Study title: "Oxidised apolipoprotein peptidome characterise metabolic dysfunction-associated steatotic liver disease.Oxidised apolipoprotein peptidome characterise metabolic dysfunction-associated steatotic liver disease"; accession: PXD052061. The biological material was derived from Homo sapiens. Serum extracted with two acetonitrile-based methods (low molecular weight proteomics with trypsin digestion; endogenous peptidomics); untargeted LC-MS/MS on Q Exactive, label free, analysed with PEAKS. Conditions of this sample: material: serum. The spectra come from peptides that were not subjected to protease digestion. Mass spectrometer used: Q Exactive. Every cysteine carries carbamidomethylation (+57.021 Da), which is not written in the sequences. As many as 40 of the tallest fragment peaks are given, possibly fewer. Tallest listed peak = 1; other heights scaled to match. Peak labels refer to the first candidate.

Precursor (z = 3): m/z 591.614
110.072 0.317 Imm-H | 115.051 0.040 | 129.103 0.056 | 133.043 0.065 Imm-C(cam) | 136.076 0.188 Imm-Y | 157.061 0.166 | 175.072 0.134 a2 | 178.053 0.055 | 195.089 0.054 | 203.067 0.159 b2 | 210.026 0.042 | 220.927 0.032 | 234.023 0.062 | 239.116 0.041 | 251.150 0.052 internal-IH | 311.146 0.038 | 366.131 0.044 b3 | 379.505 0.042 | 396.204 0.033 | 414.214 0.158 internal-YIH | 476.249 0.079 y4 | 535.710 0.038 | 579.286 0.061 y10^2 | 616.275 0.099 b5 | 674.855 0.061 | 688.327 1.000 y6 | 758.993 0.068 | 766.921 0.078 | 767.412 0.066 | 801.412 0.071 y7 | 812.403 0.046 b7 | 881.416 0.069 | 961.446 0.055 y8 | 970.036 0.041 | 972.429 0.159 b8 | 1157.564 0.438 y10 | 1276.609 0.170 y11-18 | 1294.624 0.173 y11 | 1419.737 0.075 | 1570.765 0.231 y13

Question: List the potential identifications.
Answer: SDYIHPVCLPDRETA (very high, 99%)